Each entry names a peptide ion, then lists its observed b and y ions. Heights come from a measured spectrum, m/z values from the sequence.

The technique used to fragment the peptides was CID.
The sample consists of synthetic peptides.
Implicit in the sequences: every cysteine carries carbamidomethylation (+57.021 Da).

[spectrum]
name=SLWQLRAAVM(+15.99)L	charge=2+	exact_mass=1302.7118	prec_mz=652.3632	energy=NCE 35
mz 279.137 intensity 28 "y2",
mz 378.206 intensity 19 "y3",
mz 387.203 intensity 3 "b3",
mz 449.243 intensity 3 "y4",
mz 513.298 intensity 6 "b9++",
mz 515.261 intensity 3 "b4",
mz 520.280 intensity 10 "y5",
mz 552.305 intensity 34 "y9++",
mz 586.816 intensity 100 "b10++",
mz 628.345 intensity 6 "b5",
mz 676.381 intensity 16 "y6",
mz 784.446 intensity 13 "b6",
mz 789.465 intensity 10 "y7",
mz 855.484 intensity 8 "b7",
mz 917.524 intensity 9 "y8",
mz 926.521 intensity 36 "b8",
mz 1025.589 intensity 54 "b9",
mz 1103.603 intensity 3 "y9"

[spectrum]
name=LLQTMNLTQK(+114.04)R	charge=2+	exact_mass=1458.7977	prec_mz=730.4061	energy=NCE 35
mz 227.175 intensity 5 "b2",
mz 355.234 intensity 17 "b3",
mz 417.257 intensity 39 "y2",
mz 437.249 intensity 1 "y6++",
mz 456.282 intensity 10 "b4",
mz 502.769 intensity 3 "y7++",
mz 545.315 intensity 42 "y3",
mz 553.293 intensity 6 "y8++",
mz 587.322 intensity 18 "b5",
mz 617.322 intensity 51 "y9++",
mz 643.350 intensity 2 "b10++",
mz 646.363 intensity 93 "y4",
mz 673.864 intensity 52 "y10++",
mz 701.365 intensity 23 "b6",
mz 759.447 intensity 34 "y5",
mz 814.449 intensity 18 "b7",
mz 873.490 intensity 100 "y6",
mz 915.497 intensity 7 "b8",
mz 1004.531 intensity 47 "y7",
mz 1043.555 intensity 8 "b9",
mz 1105.578 intensity 69 "y8",
mz 1233.637 intensity 11 "y9",
mz 1285.693 intensity 16 "b10"

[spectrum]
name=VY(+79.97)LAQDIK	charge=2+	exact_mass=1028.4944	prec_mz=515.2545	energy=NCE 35
mz 147.113 intensity 1 "y1",
mz 260.197 intensity 52 "y2",
mz 287.663 intensity 2 "y5++",
mz 343.105 intensity 71 "b2",
mz 344.205 intensity 4 "y6++",
mz 375.224 intensity 12 "y3",
mz 456.189 intensity 37 "b3",
mz 465.720 intensity 1 "y7++",
mz 503.282 intensity 19 "y4",
mz 527.227 intensity 18 "b4",
mz 574.320 intensity 39 "y5",
mz 655.285 intensity 10 "b5",
mz 687.404 intensity 100 "y6",
mz 770.312 intensity 67 "b6",
mz 883.396 intensity 11 "b7",
mz 930.433 intensity 19 "y7"

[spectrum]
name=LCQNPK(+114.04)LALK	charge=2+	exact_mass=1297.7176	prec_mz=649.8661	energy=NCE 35
mz 260.197 intensity 11 "y2",
mz 274.122 intensity 29 "b2",
mz 331.234 intensity 18 "y3",
mz 392.258 intensity 5 "y6++",
mz 402.181 intensity 11 "b3",
mz 444.318 intensity 18 "y4",
mz 449.279 intensity 1 "y7++",
mz 484.753 intensity 2 "b7++",
mz 513.309 intensity 7 "y8++",
mz 516.224 intensity 30 "b4",
mz 520.271 intensity 3 "b8++",
mz 576.813 intensity 5 "b9++",
mz 593.324 intensity 61 "y9++",
mz 613.276 intensity 4 "b5",
mz 686.456 intensity 6 "y5",
mz 783.509 intensity 100 "y6",
mz 855.414 intensity 9 "b6",
mz 897.552 intensity 55 "y7",
mz 968.498 intensity 16 "b7",
mz 1025.610 intensity 67 "y8",
mz 1039.535 intensity 14 "b8",
mz 1152.619 intensity 26 "b9",
mz 1185.641 intensity 1 "y9"

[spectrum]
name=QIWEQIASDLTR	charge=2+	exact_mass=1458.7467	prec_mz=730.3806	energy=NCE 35
mz 242.150 intensity 6 "b2",
mz 276.167 intensity 10 "y2",
mz 389.251 intensity 13 "y3",
mz 428.229 intensity 6 "b3",
mz 504.278 intensity 23 "y4",
mz 557.272 intensity 10 "b4",
mz 591.310 intensity 61 "y5",
mz 609.809 intensity 16 "y10++",
mz 662.347 intensity 100 "y6",
mz 666.351 intensity 6 "y11++",
mz 685.330 intensity 13 "b5",
mz 775.431 intensity 42 "y7",
mz 798.414 intensity 19 "b6",
mz 869.452 intensity 16 "b7",
mz 903.489 intensity 32 "y8",
mz 956.484 intensity 6 "b8",
mz 1032.532 intensity 23 "y9",
mz 1071.510 intensity 3 "b9",
mz 1184.595 intensity 6 "b10",
mz 1218.611 intensity 52 "y10",
mz 1285.642 intensity 3 "b11"

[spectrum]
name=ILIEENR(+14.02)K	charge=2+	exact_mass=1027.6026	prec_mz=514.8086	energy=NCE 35
mz 227.175 intensity 25 "b2",
mz 280.661 intensity 1 "y4++",
mz 317.230 intensity 1 "y2",
mz 340.259 intensity 4 "b3",
mz 345.182 intensity 3 "y5++",
mz 401.725 intensity 100 "y6++",
mz 431.272 intensity 11 "y3",
mz 458.267 intensity 36 "y7++",
mz 469.302 intensity 4 "b4",
mz 560.315 intensity 21 "y4",
mz 598.345 intensity 2 "b5",
mz 689.358 intensity 48 "y5",
mz 802.442 intensity 57 "y6",
mz 882.504 intensity 3 "b7",
mz 915.526 intensity 2 "y7"

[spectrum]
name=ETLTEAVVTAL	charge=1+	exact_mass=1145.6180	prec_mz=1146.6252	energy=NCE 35
mz 645.309 intensity 4 "b6",
mz 744.377 intensity 17 "b7",
mz 843.446 intensity 35 "b8",
mz 916.535 intensity 15 "y9",
mz 944.494 intensity 30 "b9",
mz 1015.531 intensity 100 "b10"

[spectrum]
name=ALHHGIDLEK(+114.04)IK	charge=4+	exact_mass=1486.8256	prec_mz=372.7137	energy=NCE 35
mz 130.602 intensity 3 "y2++",
mz 147.113 intensity 8 "y1",
mz 185.128 intensity 5 "b2",
mz 230.127 intensity 1 "b4++",
mz 251.671 intensity 5 "y3++",
mz 258.638 intensity 3 "b5++",
mz 260.197 intensity 19 "y2",
mz 286.492 intensity 2 "b8+++",
mz 315.180 intensity 10 "b6++",
mz 316.192 intensity 2 "y4++",
mz 322.187 intensity 2 "b3",
mz 329.507 intensity 2 "b9+++",
mz 389.556 intensity 1 "y9+++",
mz 410.219 intensity 31 "b10+++",
mz 429.235 intensity 61 "b8++",
mz 435.242 intensity 33 "y10+++",
mz 447.914 intensity 13 "b11+++",
mz 459.246 intensity 100 "b4",
mz 472.937 intensity 6 "y11+++",
mz 486.790 intensity 1 "y7++",
mz 493.756 intensity 18 "b9++",
mz 502.335 intensity 32 "y3",
mz 516.268 intensity 2 "b5",
mz 614.825 intensity 4 "b10++",
mz 629.352 intensity 2 "b6",
mz 631.377 intensity 5 "y4",
mz 744.461 intensity 4 "y5"

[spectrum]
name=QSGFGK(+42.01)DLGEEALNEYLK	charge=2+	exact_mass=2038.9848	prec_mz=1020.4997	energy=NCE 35
mz 420.188 intensity 4 "b4",
mz 423.260 intensity 17 "y3",
mz 466.727 intensity 2 "b9++",
mz 477.209 intensity 12 "b5",
mz 531.249 intensity 4 "b10++",
mz 552.303 intensity 11 "y4",
mz 554.780 intensity 7 "y9++",
mz 583.290 intensity 1 "y10++",
mz 595.770 intensity 3 "b11++",
mz 631.288 intensity 10 "b12++",
mz 639.832 intensity 7 "y11++",
mz 647.315 intensity 12 "b6",
mz 666.346 intensity 38 "y5",
mz 744.852 intensity 45 "b14++",
mz 762.342 intensity 8 "b7",
mz 779.430 intensity 37 "y6",
mz 782.399 intensity 5 "y13++",
mz 809.373 intensity 8 "b15++",
mz 810.909 intensity 9 "y14++",
mz 850.467 intensity 38 "y7",
mz 875.426 intensity 15 "b8",
mz 884.444 intensity 14 "y15++",
mz 890.905 intensity 12 "b16++",
mz 912.954 intensity 28 "y16++",
mz 932.447 intensity 23 "b9",
mz 947.447 intensity 9 "b17++",
mz 956.470 intensity 34 "y17++",
mz 979.509 intensity 50 "y8",
mz 1061.490 intensity 10 "b10",
mz 1108.552 intensity 54 "y9",
mz 1165.573 intensity 100 "y10",
mz 1190.532 intensity 7 "b11",
mz 1261.570 intensity 9 "b12",
mz 1278.658 intensity 55 "y11",
mz 1374.654 intensity 8 "b13",
mz 1393.685 intensity 68 "y12",
mz 1488.697 intensity 5 "b14",
mz 1563.790 intensity 7 "y13",
mz 1617.739 intensity 6 "b15",
mz 1620.812 intensity 17 "y14",
mz 1780.802 intensity 6 "b16",
mz 1824.901 intensity 2 "y16",
mz 1893.886 intensity 7 "b17",
mz 1911.933 intensity 1 "y17"

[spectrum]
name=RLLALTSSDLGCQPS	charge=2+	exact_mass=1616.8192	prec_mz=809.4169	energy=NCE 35
mz 270.192 intensity 1 "b2",
mz 331.161 intensity 6 "y3",
mz 383.277 intensity 9 "b3",
mz 454.314 intensity 13 "b4",
mz 479.272 intensity 3 "b9++",
mz 491.192 intensity 4 "y4",
mz 535.814 intensity 5 "b10++",
mz 548.213 intensity 11 "y5",
mz 564.325 intensity 7 "b11++",
mz 567.398 intensity 41 "b5",
mz 644.340 intensity 11 "b12++",
mz 661.297 intensity 21 "y6",
mz 668.445 intensity 31 "b6",
mz 708.369 intensity 31 "b13++",
mz 755.477 intensity 19 "b7",
mz 756.896 intensity 15 "b14++",
mz 776.324 intensity 7 "y7",
mz 842.509 intensity 11 "b8",
mz 863.356 intensity 6 "y8",
mz 950.388 intensity 12 "y9",
mz 957.536 intensity 23 "b9",
mz 1051.436 intensity 18 "y10",
mz 1070.620 intensity 53 "b10",
mz 1127.642 intensity 17 "b11",
mz 1164.520 intensity 6 "y11",
mz 1235.557 intensity 5 "y12",
mz 1287.673 intensity 27 "b12",
mz 1348.641 intensity 2 "y13",
mz 1415.731 intensity 100 "b13"

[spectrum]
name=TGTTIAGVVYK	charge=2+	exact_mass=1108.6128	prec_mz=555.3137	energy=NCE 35
mz 260.124 intensity 6 "b3",
mz 310.176 intensity 12 "y2",
mz 361.172 intensity 4 "b4",
mz 375.231 intensity 1 "y7++",
mz 409.245 intensity 19 "y3",
mz 425.755 intensity 2 "y8++",
mz 474.256 intensity 24 "b5",
mz 476.279 intensity 13 "y9++",
mz 508.313 intensity 6 "y4",
mz 545.293 intensity 10 "b6",
mz 565.334 intensity 52 "y5",
mz 602.314 intensity 1 "b7",
mz 636.372 intensity 100 "y6",
mz 701.383 intensity 6 "b8",
mz 749.456 intensity 29 "y7",
mz 800.451 intensity 5 "b9",
mz 850.503 intensity 24 "y8",
mz 951.551 intensity 7 "y9",
mz 963.515 intensity 4 "b10",
mz 1008.572 intensity 1 "y10"

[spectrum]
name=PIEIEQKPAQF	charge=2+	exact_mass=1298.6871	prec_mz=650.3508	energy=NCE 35
mz 211.144 intensity 22 "b2",
mz 294.145 intensity 10 "y2",
mz 340.187 intensity 73 "b3",
mz 365.182 intensity 2 "y3",
mz 424.219 intensity 1 "y7++",
mz 453.271 intensity 46 "b4",
mz 462.235 intensity 54 "y4",
mz 468.263 intensity 1 "b8++",
mz 480.761 intensity 2 "y8++",
mz 503.782 intensity 2 "b9++",
mz 545.282 intensity 9 "y9++",
mz 567.811 intensity 44 "b10++",
mz 582.313 intensity 51 "b5",
mz 590.330 intensity 56 "y5",
mz 601.824 intensity 6 "y10++",
mz 710.372 intensity 65 "b6",
mz 718.388 intensity 51 "y6",
mz 838.467 intensity 45 "b7",
mz 847.431 intensity 80 "y7",
mz 935.520 intensity 3 "b8",
mz 960.515 intensity 69 "y8",
mz 1006.557 intensity 18 "b9",
mz 1089.557 intensity 100 "y9",
mz 1134.615 intensity 4 "b10",
mz 1202.642 intensity 5 "y10"

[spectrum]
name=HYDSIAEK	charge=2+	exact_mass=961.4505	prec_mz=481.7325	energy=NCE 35
mz 147.113 intensity 7 "y1",
mz 274.158 intensity 4 "y5++",
mz 276.155 intensity 7 "y2",
mz 301.130 intensity 33 "b2",
mz 331.671 intensity 1 "y6++",
mz 347.193 intensity 12 "y3",
mz 408.680 intensity 2 "b7++",
mz 416.156 intensity 18 "b3",
mz 460.277 intensity 9 "y4",
mz 503.188 intensity 2 "b4",
mz 547.309 intensity 27 "y5",
mz 616.273 intensity 12 "b5",
mz 662.336 intensity 66 "y6",
mz 687.310 intensity 38 "b6",
mz 816.352 intensity 49 "b7",
mz 825.399 intensity 100 "y7"

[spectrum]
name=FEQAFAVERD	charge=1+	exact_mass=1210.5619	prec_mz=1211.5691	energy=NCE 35
mz 405.177 intensity 3 "b3",
mz 419.188 intensity 2 "y3",
mz 476.214 intensity 6 "b4",
mz 518.257 intensity 5 "y4",
mz 589.294 intensity 6 "y5",
mz 623.282 intensity 4 "b5",
mz 694.320 intensity 12 "b6",
mz 736.362 intensity 9 "y6",
mz 793.388 intensity 9 "b7",
mz 807.400 intensity 14 "y7",
mz 922.430 intensity 6 "b8",
mz 935.458 intensity 100 "y8",
mz 1064.501 intensity 2 "y9",
mz 1078.532 intensity 100 "b9"